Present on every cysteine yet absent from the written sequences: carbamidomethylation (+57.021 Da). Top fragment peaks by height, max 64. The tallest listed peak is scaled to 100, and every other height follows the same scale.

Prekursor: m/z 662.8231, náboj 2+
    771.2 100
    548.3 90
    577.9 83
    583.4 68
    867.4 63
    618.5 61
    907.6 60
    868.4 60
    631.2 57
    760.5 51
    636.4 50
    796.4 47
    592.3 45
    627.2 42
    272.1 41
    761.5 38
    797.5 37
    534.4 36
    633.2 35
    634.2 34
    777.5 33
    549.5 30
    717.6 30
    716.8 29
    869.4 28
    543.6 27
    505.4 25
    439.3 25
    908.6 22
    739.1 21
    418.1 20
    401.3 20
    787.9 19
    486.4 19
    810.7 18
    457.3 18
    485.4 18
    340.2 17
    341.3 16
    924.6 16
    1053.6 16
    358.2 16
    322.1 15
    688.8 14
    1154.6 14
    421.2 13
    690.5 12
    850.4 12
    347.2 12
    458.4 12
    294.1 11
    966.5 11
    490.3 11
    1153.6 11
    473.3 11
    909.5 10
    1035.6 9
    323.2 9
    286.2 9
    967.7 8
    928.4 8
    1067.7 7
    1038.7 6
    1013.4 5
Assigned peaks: 272.1: y2, 401.3: y3, 548.3: y4, 760.5: y6, 907.6: y7, 1067.7: y8, 534.4: y8²⁺, 1154.6: y9, 577.9: y9²⁺, 418.1: b4, 777.5: b7, 924.6: b8, 1053.6: b9, 549.5: y4+i, 908.6: y7+i
Best hit: VASCFLVM[Oxidation]EPR
P(correct): 99%
Alternatives: none
Elemental formula: C57H93N15O17S2
Matched intensity: 30%
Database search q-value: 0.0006
Neutral mass: 1323.632 Da

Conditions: The biological material was derived from Arabidopsis thaliana. The peptides result from digestion with trypsin. What were the spectra measured on? LTQ Orbitrap Velos. Fragment tolerance: 0.5 m/z.